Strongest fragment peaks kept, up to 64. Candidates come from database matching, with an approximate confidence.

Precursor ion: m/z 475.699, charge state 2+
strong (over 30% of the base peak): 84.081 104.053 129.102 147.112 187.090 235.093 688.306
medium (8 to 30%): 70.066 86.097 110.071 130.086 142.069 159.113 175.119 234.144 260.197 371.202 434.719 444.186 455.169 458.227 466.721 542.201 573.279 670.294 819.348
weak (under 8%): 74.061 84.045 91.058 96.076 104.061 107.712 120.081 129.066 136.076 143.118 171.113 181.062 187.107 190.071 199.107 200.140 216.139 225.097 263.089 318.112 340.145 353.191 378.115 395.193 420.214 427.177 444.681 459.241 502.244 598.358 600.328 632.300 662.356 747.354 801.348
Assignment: MMDAMHSK - very high
Calculated mass: 949.3820 Da | Share of listed intensity explained: 60% | Cleavages seen: 7 of 7 | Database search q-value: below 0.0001 | Protein match: Uncharacterized protein (A0A7M7TCF4) | Position in protein: 600-607 | Order taken from the database: none
Fragment annotation: 104.053 imm. M, 235.093 a2, 688.306 y6, 129.102 y1-H2O, 147.112 y1, 84.081 imm. K-NH3, 110.071 imm. H, 573.279 y5, 819.348 y7, 234.144 y2, 371.202 y3, 130.086 y1-NH3, 455.169 internal DAMH, 670.294 y6-H2O, 263.089 b2, 502.244 y4, 225.097 internal HS, 340.145 internal AMH, 378.115 b3, 353.191 y3-H2O, 427.177 internal AMHS, 318.112 internal MDA

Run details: Derived from Nasonia vitripennis. Protein digestion was performed with trypsin. The peptides were measured on Q Exactive HF.